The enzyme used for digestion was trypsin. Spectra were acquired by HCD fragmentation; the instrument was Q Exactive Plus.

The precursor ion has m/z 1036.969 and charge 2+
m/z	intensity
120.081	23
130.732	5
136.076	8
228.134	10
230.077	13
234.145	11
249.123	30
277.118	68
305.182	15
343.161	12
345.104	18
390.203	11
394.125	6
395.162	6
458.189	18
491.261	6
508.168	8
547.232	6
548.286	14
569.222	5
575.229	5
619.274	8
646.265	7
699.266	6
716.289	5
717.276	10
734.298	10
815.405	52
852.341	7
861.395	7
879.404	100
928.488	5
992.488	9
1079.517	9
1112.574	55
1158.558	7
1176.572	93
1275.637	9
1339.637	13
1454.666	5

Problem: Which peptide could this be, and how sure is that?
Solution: FELNDDYPSLPSM(+15.99)GWASK
Estimated confidence: 99%

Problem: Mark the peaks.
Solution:
m/z 120.081: immonium F
m/z 136.076: immonium Y
m/z 228.134: int(LN)
m/z 230.077: int(ND)
m/z 234.145: y2
m/z 249.123: a2
m/z 277.118: b2
m/z 305.182: y3
m/z 343.161: int(LND)
m/z 345.104: int(NDD)
m/z 390.203: b3
m/z 394.125: int(DDY)
m/z 458.189: int(LNDD)
m/z 491.261: y4
m/z 508.168: int(NDDY)
m/z 548.286: y5
m/z 575.229: int(PSM(+15.99)GW)
m/z 619.274: b5
m/z 646.265: int(PSM(+15.99)GWA)
m/z 716.289: b6-H2O
m/z 717.276: b6-NH3
m/z 734.298: b6
m/z 815.405: y8-CH4SO
m/z 861.395: y8-H2O
m/z 879.404: y8
m/z 928.488: y9-CH4SO
m/z 992.488: y9
m/z 1079.517: y10
m/z 1112.574: y11-CH4SO
m/z 1158.558: y11-H2O
m/z 1176.572: y11
m/z 1275.637: y12-CH4SO
m/z 1339.637: y12
m/z 1454.666: y13